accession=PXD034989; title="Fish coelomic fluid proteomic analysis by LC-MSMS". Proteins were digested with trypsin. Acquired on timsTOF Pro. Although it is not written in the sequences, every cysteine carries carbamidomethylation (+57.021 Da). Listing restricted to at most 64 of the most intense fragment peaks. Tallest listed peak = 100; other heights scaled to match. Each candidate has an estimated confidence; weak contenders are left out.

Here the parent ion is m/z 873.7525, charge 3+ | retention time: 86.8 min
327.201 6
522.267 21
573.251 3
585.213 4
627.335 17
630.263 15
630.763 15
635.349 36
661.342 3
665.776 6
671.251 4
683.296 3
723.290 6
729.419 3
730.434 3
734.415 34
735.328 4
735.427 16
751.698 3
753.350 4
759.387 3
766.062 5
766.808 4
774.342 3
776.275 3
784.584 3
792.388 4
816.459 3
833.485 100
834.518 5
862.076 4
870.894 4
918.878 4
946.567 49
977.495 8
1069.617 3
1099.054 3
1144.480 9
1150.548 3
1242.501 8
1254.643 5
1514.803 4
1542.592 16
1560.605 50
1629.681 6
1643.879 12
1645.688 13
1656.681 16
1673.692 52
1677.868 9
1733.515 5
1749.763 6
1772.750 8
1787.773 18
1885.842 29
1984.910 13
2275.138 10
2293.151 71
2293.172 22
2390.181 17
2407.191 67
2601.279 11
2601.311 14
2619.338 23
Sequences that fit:
- IYSHDGTDSPADADDLIVVLNNFK (almost certain, 99%)
Molecular formula: C115H175N29O41; Theoretical neutral mass: 2618.2500 Da; Precursor mass error: -5.5 ppm; Bonds covered: 12 of 23; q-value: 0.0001
Interpreted peaks: [(833.485, "y7"), (1673.692, "b16"), (1560.605, "b15"), (946.567, "y8"), (635.349, "y5"), (734.415, "y6"), (1885.842, "b18"), (522.267, "y4"), (1542.592, "b15-H2O"), (630.763, "b12++ isotope"), (630.263, "b12++"), (1645.688, "a16"), (1984.910, "b19"), (1643.879, "y15"), (1144.480, "b11"), (327.201, "int VLN"), (723.290, "b14++"), (665.776, "b13++"), (585.213, "int PADADD"), (816.459, "y7-NH3"), (774.342, "b7")]